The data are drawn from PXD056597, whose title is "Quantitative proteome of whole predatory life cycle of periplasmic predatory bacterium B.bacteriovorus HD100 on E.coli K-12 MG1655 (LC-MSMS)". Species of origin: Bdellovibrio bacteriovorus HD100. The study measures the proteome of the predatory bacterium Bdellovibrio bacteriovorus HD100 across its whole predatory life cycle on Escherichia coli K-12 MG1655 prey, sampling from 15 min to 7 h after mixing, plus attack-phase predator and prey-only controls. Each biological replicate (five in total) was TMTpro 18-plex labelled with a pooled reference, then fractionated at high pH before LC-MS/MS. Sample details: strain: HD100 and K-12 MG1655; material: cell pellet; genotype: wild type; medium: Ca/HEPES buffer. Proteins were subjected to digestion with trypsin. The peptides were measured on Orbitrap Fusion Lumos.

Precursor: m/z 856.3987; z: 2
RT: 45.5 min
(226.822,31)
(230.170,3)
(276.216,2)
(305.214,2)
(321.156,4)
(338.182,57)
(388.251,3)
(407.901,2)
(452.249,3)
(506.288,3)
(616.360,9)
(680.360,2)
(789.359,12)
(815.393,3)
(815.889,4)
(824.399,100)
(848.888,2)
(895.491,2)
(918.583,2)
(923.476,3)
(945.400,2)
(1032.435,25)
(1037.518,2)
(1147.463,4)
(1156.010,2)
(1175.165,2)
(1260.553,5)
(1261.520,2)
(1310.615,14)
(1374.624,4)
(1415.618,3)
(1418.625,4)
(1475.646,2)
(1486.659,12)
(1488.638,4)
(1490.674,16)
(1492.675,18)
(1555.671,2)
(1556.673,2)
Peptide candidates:
1. (+304.21)-M(+15.99)LDSGYNSADYR	99%
Modifications: a TMTpro tag on the N-terminus and oxidation on M1
Elemental formula: C66[13C]7H111N17[15N]2O26S
Theoretical neutral mass: 1710.7844 Da
Precursor error: -0.9 ppm
Matched intensity: 63%
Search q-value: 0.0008
Source protein: Uncharacterized protein (Bd2212, Q6ML11)
Protein positions: 403-414
Order not shown by the fragments: G5-D10, Y11-R12
Peak labels: 824.399 [prec-64(2+)]; 338.182 [y_2]; 1032.435 [y_9]; 1310.615 [b_10-64]; 616.360 [b_3-64]; 1260.553 [y_11]; 1147.463 [y_10]; 1374.624 [b_10]; 321.156 [y_2-17]; 452.249 [b_1]; 923.476 [b_6-64]; 945.400 [y_8]; 680.360 [b_3]; 1037.518 [b_7-64]; 305.214 [tag ion]